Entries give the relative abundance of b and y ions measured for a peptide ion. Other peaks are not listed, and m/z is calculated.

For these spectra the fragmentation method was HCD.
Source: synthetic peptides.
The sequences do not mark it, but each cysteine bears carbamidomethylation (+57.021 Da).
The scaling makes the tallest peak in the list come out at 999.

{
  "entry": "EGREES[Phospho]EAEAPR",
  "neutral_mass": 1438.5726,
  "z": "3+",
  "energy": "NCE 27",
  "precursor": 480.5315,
  "mz": [136.589,172.108,175.119,236.629,272.148,272.172,343.209,449.153,472.251,543.289,601.258,655.772,672.331],
  "rel": [50,30,80,30,80,260,659,20,999,519,60,20,20],
  "assignment": ["y2 2+","y3 2+","y1","y4 2+","y5 2+","y2","y3","b7 2+","y4","y5","b5","y11 2+","y6"]
}

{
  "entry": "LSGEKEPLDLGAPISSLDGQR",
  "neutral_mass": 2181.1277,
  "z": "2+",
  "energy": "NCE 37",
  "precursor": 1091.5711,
  "mz": [175.119,201.123,258.145,303.178,360.199,387.187,475.226,515.282,522.278,588.310,644.325,654.346,675.342,741.378,762.374,854.462,875.458,969.489,972.511,1043.548,1082.573,1100.569,1213.654,1328.680,1441.765,1538.817,1667.860],
  "rel": [170,100,150,20,999,160,50,100,20,30,330,10,50,40,110,30,20,30,420,90,40,300,390,140,50,470,50],
  "assignment": ["y1","b2","b3","y2","y3","b4","y4","b5","y10 2+","y5","b6","b13 2+","y6","b7","y7","b8","y8","b9","y9","y10","b10","y11","y12","y13","y14","y15","y16"]
}

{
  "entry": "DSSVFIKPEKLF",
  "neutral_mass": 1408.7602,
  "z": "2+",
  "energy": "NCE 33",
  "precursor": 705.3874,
  "mz": [166.086,203.066,279.170,290.098,381.231,389.167,407.265,437.773,511.308,536.235,536.308,560.842,604.358,622.848,633.361,647.874,649.319,761.456,874.540,1021.608,1120.677,1131.604,1207.708],
  "rel": [719,360,559,519,80,619,260,60,280,539,40,120,80,300,999,100,180,719,360,639,100,140,60],
  "assignment": ["y1","b2","y2","b3","y6 2+","b4","y3","y7 2+","y8 2+","b5","y4","y9 2+","y10 2+","b11 2+","y5","y11 2+","b6","y6","y7","y8","y9","b10","y10"]
}

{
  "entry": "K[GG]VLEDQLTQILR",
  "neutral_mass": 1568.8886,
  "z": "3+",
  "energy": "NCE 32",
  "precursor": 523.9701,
  "mz": [175.119,265.176,288.203,315.700,342.214,350.187,401.287,414.217,455.298,521.282,529.346,584.340,630.393,699.367,743.477,827.426,940.510,986.563],
  "rel": [140,20,130,50,100,40,260,40,100,40,480,90,999,140,250,370,50,20],
  "assignment": ["y1","y4 2+","y2","y5 2+","b2","b5 2+","y3","b6 2+","b3","b8 2+","y4","b4","y5","b5","y6","b6","b7","y8"]
}

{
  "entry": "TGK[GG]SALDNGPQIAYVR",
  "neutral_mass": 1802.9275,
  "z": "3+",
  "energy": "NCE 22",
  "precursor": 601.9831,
  "mz": [159.076,175.119,274.187,311.190,394.201,401.214,423.745,437.251,451.222,452.256,479.733,488.246,508.288,509.277,528.259,559.283,566.791,592.289,621.372,623.333,648.831,672.367,684.349,702.367,749.430,787.394,815.415,846.483,901.437,903.505,958.459,1183.570],
  "rel": [110,90,90,30,30,170,779,390,50,270,120,50,999,280,150,140,90,180,480,70,150,250,50,60,170,170,30,310,180,120,280,60],
  "assignment": ["b2","y1","y2","y5 2+","b7 2+","b3","y7 2+","y3","b8 2+","y8 2+","b9 2+","b4","y4","y9 2+","b10 2+","b5","y10 2+","b11 2+","y5","y11 2+","b12 2+","b6","b13 2+","y13 2+","y6","b7","b15 2+","y7","b8","y8","b9","b11"]
}

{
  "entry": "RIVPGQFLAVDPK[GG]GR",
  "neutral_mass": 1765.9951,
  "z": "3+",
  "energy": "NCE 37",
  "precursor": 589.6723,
  "mz": [175.119,232.140,262.171,286.169,326.200,369.261,399.735,474.278,523.335,571.331,651.394,686.358,785.426,798.462,856.464,911.546,969.548,982.583,1116.616,1196.679],
  "rel": [30,20,10,100,30,180,40,20,100,999,539,150,150,370,260,50,70,70,20,20],
  "assignment": ["y1","y2","b5 2+","y4 2+","b6 2+","b3","b7 2+","y3","b5","y4","b6","y5","y6","b7","y7","b8","y8","b9","y9","b11"]
}

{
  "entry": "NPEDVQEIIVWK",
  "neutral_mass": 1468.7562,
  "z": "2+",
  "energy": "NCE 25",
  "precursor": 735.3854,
  "mz": [147.113,212.103,333.192,341.146,432.261,456.173,507.803,545.345,555.241,629.838,658.429,678.364,683.299,787.471,812.342,915.530,925.426,1014.598,1038.510,1129.625,1137.579,1258.668,1323.658],
  "rel": [130,220,430,150,330,210,20,230,180,30,120,999,60,220,70,430,130,190,110,370,110,130,30],
  "assignment": ["y1","b2","y2","b3","y3","b4","y8 2+","y4","b5","y10 2+","y5","y11 2+","b6","y6","b7","y7","b8","y8","b9","y9","b10","y10","b11"]
}

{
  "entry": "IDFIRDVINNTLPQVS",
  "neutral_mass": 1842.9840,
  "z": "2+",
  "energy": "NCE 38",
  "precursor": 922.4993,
  "mz": [106.050,205.118,229.118,333.177,376.187,430.230,489.271,543.314,543.801,600.822,645.372,651.346,760.399,859.467,972.551,1086.594,1200.637,1301.685,1414.769],
  "rel": [60,50,90,120,140,999,30,40,30,40,80,60,210,230,340,210,150,370,390],
  "assignment": ["y1","y2","b2","y3","b3","y4","b4","y5","b9 2+","b10 2+","b5","b11 2+","b6","b7","b8","b9","b10","b11","b12"]
}

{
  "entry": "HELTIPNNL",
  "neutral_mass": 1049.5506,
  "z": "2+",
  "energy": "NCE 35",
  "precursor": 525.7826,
  "mz": [132.102,246.145,267.109,360.188,380.193,457.241,460.235,481.241,594.325,805.420],
  "rel": [227,114,636,34,329,352,34,636,999,159],
  "assignment": ["y1","y2","b2","y3","b3","y4","b8 2+","b4","b5","b7"]
}

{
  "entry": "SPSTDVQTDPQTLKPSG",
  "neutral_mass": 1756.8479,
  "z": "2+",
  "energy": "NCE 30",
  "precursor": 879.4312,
  "mz": [163.071,185.092,260.124,272.124,373.172,388.219,488.199,501.303,587.267,602.351,715.326,816.373,827.462,835.915,931.400,942.489,1043.537,1156.512,1171.595,1257.559,1270.664,1370.643,1385.691,1486.738,1498.738,1573.770],
  "rel": [20,380,999,100,70,629,490,90,350,140,220,100,879,50,589,180,270,90,310,80,180,150,150,60,30,80],
  "assignment": ["y2","b2","y3","b3","b4","y4","b5","y5","b6","y6","b7","b8","y8","y16 2+","b9","y9","y10","b11","y11","b12","y12","b13","y13","y14","b14","y15"]
}

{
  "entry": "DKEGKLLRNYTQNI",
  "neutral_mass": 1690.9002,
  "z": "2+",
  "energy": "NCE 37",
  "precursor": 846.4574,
  "mz": [132.102,244.129,246.145,373.172,430.193,558.288,609.336,659.859,660.375,671.372,723.889,780.910,784.456,788.944,908.458,940.557,1021.543,1054.600,1134.627,1217.664,1262.722,1319.743,1448.786],
  "rel": [262,773,416,999,274,238,166,285,131,190,630,369,131,202,642,214,820,131,987,155,178,654,214],
  "assignment": ["y1","b2","y2","b3","b4","b5","b10 2+","b11 2+","y11 2+","b6","b12 2+","b13 2+","b7","y13 2+","y7","b8","y8","b9","y9","b10","y10","y11","y12"]
}

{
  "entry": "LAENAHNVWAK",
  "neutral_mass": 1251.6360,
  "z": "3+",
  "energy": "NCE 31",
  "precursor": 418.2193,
  "mz": [147.113,185.128,218.150,377.703,404.229,413.222,470.243,503.298,534.765,553.773,570.283,617.341,750.353,754.399,825.437,849.421,939.480],
  "rel": [470,250,490,250,320,160,400,130,330,10,999,390,30,420,190,20,210],
  "assignment": ["y1","b2","y2","y6 2+","y3","y7 2+","y8 2+","y4","y9 2+","b10 2+","y10 2+","y5","b7","y6","y7","b8","y8"]
}